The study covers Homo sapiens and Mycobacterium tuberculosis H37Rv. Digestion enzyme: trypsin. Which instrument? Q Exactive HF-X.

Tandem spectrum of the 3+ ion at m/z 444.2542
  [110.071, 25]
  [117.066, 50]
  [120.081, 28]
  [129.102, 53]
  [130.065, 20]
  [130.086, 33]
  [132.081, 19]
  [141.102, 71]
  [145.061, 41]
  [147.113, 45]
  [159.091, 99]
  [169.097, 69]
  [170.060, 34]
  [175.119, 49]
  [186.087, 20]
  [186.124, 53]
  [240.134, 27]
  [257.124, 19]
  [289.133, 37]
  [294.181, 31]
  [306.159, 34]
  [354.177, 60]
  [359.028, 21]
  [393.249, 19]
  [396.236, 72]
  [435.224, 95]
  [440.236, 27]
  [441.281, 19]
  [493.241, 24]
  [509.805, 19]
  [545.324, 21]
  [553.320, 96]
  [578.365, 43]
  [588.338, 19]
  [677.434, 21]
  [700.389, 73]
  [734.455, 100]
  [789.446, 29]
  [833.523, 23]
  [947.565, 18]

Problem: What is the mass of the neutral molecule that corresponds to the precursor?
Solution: Mass (neutral) 1329.741 Da, computed as (m/z − 1.00728) × 3.

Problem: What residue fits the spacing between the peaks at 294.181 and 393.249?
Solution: With a residue mass of 99.068, valine (V) matches the gap of 99.068.

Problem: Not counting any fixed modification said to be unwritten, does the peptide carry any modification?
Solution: Yes. To be listed: carbamidomethylation on K10.

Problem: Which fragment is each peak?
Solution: 147.11 y1 +K | 294.18 y2 +F | 393.25 y3 +V | 578.37 y4 +K(cam) | 677.43 y5 +V | 734.46 y6 +G | 833.52 y7 +V | 947.57 y8 +N | 509.81 y9^2+ +A | 545.32 y10^2+ +A | 396.24 y11^3+ +P | 145.06 b2 +GS | 129.10 y1-18 | 130.09 y1-17 | 117.07 a2 | 240.13 internal PAA | 257.12 internal AAN | 354.18 internal PAAN | 441.28 internal VGVK(cam) | 120.08 imm F

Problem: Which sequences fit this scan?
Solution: GSPAANVGVK(cam)VFK [strong]